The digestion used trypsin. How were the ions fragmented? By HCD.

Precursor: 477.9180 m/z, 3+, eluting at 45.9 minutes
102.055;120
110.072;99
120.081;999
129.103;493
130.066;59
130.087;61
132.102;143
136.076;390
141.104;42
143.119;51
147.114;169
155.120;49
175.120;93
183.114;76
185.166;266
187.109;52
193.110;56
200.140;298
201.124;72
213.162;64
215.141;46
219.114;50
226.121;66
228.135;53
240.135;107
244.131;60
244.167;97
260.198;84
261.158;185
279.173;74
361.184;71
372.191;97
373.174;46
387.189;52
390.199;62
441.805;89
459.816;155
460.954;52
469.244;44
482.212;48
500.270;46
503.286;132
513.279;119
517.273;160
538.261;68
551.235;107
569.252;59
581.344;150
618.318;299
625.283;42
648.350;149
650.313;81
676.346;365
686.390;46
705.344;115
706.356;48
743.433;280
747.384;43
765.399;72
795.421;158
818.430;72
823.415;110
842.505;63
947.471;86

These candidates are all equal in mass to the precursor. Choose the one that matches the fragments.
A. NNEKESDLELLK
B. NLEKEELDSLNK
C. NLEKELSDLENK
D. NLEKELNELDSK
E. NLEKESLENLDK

Candidate C: NLEKELSDLENK.

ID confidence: almost certain
Fragment annotation: E immonium = 102.06; y1-H2O = 129.10; y1-NH3 = 130.09; y1 = 147.11; a2 = 200.14; b2 = 228.14; y2-NH3 = 244.13; y2 = 261.16; y3-H2O = 372.19; y3-NH3 = 373.17; EKE internal = 387.19; y3 = 390.20; y4 = 503.29; y5 = 618.32; y6 = 705.34; y7 = 818.43; y8 = 947.47